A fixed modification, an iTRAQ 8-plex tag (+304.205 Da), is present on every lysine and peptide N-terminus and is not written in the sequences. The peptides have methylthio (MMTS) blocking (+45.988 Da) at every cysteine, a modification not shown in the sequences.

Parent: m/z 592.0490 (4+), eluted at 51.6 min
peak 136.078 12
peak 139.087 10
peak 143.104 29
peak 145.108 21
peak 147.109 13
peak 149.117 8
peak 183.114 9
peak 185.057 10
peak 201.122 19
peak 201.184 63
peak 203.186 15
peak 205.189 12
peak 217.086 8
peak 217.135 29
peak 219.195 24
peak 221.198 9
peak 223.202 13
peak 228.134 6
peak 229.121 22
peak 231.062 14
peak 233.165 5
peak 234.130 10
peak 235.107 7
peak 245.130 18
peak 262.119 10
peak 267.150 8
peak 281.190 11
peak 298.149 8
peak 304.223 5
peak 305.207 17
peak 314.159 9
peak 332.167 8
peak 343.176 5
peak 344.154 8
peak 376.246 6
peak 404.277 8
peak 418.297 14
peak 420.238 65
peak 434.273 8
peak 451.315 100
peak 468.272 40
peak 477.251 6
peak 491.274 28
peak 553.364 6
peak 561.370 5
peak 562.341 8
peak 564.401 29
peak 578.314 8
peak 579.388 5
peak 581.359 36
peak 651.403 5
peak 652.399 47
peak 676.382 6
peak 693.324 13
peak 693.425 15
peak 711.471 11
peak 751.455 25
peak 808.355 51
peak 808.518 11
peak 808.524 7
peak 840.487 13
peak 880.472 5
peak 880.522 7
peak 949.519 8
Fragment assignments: y1 (451.315), y3 (693.425), y4 (840.487), b1 (420.238), b2 (491.274), b3 (578.314), b4 (693.324), b5 (808.355), y2-NH3 (562.341), y3-NH3 (676.382)
Candidates:
1) DASDDLDDLNFFNQK, probability 0.99
Molecular formula: C89[13C]14H157N25[15N]2O36; Monoisotopic mass: 2364.1695 Da; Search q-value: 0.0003; Organism: Homo sapiens; Measured neutral mass: 2364.167 Da

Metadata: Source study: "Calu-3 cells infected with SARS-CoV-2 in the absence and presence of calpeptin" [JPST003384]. Organism: Homo sapiens. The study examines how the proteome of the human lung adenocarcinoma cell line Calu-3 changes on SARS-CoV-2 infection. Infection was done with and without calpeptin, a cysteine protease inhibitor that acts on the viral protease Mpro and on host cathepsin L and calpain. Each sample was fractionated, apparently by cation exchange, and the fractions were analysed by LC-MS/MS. The peptides result from digestion with trypsin. Data acquired on TripleTOF 5600.